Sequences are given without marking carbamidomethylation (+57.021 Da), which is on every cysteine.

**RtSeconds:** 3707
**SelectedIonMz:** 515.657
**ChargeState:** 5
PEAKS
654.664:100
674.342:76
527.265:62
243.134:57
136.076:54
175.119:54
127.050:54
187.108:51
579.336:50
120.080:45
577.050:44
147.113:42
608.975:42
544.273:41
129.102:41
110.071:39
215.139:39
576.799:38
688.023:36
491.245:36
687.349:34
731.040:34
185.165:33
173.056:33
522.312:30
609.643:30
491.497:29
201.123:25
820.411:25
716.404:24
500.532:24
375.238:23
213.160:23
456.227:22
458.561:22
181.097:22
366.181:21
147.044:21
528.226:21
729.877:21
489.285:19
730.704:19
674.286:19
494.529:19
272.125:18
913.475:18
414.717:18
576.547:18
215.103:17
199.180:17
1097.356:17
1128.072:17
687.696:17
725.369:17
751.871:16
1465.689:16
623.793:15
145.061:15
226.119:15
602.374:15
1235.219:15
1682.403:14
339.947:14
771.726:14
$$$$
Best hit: GDVIEVHGKHEERQDEHGFISR (confidence 90%)
Calculated mass: 2573.2371 Da | Source protein: Alpha-crystallin B chain (CRYAB, P02511) | Organism: Homo sapiens
Peak labels: 110.071 -> immonium H; 120.080 -> immonium F; 145.061 -> a2; 173.056 -> b2; 175.119 -> y1; 272.125 -> b3; 375.238 -> y3; 458.561 -> y11+++; 522.312 -> y4; 579.336 -> y5; 608.975 -> y15+++; 654.664 -> y16+++; 687.349 -> y11++; 730.704 -> y18+++; 731.040 -> y18+++ M+1; 751.871 -> y12++; 771.726 -> b20+++

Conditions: Sample organism: Homo sapiens. Experimental condition: clinical group: histologically normal; time: adult; material: frontal cortex; extract: basic reversed-phase peptide fractionation; method: basic reversed-phase fractionation, LTQ Orbitrap Elite; fraction: 17. The technique used to fragment the peptides was HCD.